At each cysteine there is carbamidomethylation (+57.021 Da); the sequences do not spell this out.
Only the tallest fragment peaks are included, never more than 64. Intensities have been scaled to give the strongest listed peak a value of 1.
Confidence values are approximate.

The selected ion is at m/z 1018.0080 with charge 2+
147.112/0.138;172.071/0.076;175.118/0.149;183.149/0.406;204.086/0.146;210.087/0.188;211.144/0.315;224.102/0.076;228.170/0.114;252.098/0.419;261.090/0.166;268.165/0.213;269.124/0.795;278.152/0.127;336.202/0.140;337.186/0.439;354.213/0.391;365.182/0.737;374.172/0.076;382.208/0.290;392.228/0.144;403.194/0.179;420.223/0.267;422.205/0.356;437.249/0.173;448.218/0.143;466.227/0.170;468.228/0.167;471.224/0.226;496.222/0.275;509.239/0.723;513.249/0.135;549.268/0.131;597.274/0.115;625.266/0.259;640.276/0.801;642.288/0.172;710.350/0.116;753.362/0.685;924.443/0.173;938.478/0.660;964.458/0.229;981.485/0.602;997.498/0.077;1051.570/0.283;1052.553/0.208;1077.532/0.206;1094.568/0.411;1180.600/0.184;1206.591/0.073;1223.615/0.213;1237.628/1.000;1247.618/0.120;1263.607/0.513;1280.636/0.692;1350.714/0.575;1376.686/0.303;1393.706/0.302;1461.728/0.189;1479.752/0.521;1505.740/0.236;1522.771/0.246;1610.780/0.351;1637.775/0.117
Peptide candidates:
- NGPLMELGEIGK[+43.0058]IMSGSMK: 90%
Theoretical neutral mass: 2033.9948 Da
Mass error: +3.3 ppm
Bond coverage: 16 of 18
Protein match: Uncharacterized protein (DPMN_117771, A0A9D4JPL9)
Position in protein: 827-845
Order not fixed by the main ion series: N1-G2, G11-K12
Assignments:
y1 147.112
b2 172.071
int PL-CO 183.149
int PL 211.144
b3-NH3 252.098
int ME 261.090
int GPL 268.165
b3 269.124
y2 278.152
a4 354.213
y3 365.182
int LME 374.172
b4 382.208
y4 422.205
int PLME 471.224
b5-NH3 496.222
y5 509.239
b5 513.249
b6-NH3 625.266
y6 640.276
b6 642.288
y7 753.362
y9-NH3 964.458
y9 981.485
y10-NH3 1077.532
y10 1094.568
y11-NH3 1206.591
y11 1223.615
y12-NH3 1263.607
y12 1280.636
y13-NH3 1376.686
y13 1393.706
y14-NH3 1505.740
y14 1522.771

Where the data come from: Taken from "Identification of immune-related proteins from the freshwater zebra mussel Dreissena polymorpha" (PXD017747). Sample source (organism): Dreissena polymorpha. Protease for the digest: trypsin. The spectra were recorded on Q Exactive HF.